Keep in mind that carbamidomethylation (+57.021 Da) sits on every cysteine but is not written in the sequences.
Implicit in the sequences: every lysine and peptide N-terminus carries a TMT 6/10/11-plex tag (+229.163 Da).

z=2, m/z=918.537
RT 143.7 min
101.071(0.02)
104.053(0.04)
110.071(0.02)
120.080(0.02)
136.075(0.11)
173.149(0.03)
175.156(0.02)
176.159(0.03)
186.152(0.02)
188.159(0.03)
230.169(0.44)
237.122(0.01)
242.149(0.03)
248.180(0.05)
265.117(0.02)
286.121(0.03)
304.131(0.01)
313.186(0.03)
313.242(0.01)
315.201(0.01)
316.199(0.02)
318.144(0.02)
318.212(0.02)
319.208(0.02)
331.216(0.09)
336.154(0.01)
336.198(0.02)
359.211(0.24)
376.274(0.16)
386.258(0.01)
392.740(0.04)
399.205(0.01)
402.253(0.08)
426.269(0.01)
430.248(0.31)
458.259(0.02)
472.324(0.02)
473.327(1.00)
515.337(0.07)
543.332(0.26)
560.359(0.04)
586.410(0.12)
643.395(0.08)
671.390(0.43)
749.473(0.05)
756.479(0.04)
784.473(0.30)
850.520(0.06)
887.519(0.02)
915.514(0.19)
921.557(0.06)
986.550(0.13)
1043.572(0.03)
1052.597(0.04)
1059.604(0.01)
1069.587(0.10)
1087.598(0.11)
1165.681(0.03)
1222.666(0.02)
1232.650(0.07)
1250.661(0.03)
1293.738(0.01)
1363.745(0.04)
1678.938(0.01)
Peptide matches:
1. EALQLMATYLPK, 99%
Elemental formula: C79[13C]8H144N16[15N]2O22S
Intensity explained: 90%
Bond coverage: 11 of 11
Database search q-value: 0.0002
Protein: 26S proteasome non-ATPase regulatory subunit 1 (Psmd1, Q3TXS7)
Protein positions: 418-429
Taxon: Mus musculus
Peaks accounted for:
101.07 immonium Q
104.05 immonium M
136.08 immonium Y
230.17 intact tag
237.12 internal TY-CO
242.15 internal LQ
265.12 internal TY
286.12 internal MAT-H2O
304.13 internal MAT
313.19 internal ALQ
318.14 internal ATY-H2O
331.22 a1
336.15 internal ATY
359.21 b1
376.27 y1
402.25 a2
426.27 internal ALQL
430.25 b2
473.33 y2
515.34 a3
543.33 b3
586.41 y3
643.40 a4
671.39 b4
749.47 y4
756.48 a5
784.47 b5
850.52 y5
887.52 a6
915.51 b6
921.56 y6
986.55 b7
1052.60 y7
1059.60 a8
1069.59 b8-H2O
1087.60 b8
1165.68 y8
1222.67 a9
1232.65 b9-H2O
1250.66 b9
1293.74 y9
1363.75 b10

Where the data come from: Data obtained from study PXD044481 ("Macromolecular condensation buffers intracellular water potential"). Biological source: Mus musculus. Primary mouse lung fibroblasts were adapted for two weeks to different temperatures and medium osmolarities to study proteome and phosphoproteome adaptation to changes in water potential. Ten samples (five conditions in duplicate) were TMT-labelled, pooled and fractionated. Recorded for this sample: material: primary lung fibroblasts; tmt channels: control, hypoosmotic, hyperosmotic, low temperature, high temperature (duplicates) mixed in one run. Proteins were subjected to digestion with trypsin. Fragmentation by HCD; spectra measured on Q Exactive.